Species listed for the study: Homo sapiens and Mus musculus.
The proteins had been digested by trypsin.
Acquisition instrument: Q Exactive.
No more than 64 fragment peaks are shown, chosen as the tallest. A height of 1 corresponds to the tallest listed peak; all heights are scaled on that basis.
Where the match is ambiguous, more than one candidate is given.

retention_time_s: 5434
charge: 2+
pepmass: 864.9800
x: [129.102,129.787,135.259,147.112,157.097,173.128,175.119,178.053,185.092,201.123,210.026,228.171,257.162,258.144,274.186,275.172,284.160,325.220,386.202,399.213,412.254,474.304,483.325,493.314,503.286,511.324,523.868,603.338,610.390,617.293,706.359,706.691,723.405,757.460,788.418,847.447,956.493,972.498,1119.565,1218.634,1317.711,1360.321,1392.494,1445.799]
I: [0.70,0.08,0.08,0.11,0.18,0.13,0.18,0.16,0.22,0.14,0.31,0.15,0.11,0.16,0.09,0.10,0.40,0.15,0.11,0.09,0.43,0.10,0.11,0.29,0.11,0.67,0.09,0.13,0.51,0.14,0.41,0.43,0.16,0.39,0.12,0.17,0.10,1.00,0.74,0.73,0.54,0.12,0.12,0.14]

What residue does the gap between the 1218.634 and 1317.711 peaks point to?
The match is valine (V): gap 99.077, residue mass 99.068.

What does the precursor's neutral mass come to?
It comes to 1727.945 Da, via (m/z − 1.00728) × 2.

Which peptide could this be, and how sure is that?
SPVKVVFPSGEVVEQK, 0.99

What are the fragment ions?
- 972.498: y9+
- 1119.565: y10+
- 1218.634: y11+
- 129.102: y1-H2O+
- 511.324: b5+
- 1317.711: y12+
- 610.390: b6+
- 412.254: b4+
- 284.160: b3+
- 757.460: b7+
- 493.314: b5-H2O+
- 185.092: b2+
- 157.097: a2+
- 258.144: y2-NH3+
- 723.405: y13++
- 228.171: internal-VK
- 1445.799: y13+
- 788.418: y7+
- 503.286: y4+
- 483.325: a5+
- 257.162: y2-H2O+
- 147.112: y1+
- 386.202: y3-H2O+
- 474.304: internal-KVVF
- 275.172: y2+

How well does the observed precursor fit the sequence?
The theoretical m/z is 864.9802, which gives an error of -0.2 ppm.